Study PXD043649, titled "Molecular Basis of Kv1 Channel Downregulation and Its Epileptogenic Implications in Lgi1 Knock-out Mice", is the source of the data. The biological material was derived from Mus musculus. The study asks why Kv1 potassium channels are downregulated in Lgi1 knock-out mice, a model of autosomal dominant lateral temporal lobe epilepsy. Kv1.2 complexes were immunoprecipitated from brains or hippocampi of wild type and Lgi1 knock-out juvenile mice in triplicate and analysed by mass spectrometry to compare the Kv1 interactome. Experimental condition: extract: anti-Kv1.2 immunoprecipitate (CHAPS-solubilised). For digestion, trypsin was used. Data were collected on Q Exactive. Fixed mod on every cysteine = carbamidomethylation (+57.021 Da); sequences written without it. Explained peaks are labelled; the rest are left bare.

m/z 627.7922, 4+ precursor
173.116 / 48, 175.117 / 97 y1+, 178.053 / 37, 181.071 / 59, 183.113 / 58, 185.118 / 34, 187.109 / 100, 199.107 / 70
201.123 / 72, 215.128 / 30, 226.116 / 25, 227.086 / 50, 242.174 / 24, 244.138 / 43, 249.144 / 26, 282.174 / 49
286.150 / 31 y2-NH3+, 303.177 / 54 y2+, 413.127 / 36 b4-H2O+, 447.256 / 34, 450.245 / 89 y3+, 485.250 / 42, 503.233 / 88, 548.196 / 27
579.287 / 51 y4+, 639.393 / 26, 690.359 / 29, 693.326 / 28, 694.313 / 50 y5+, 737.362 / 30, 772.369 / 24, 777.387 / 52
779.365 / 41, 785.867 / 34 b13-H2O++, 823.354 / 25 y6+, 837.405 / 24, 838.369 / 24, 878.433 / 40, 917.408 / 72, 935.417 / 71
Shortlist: {"EDEGYIKEEERPLPEN(deam)EFQR": "probable, 85%"}
PTMs: deamidation on N16
Theoretical neutral mass: 2507.1452 Da
Intensity explained: 25%
Protein's organism: Mus musculus
Precursor neutral mass: 2507.140 Da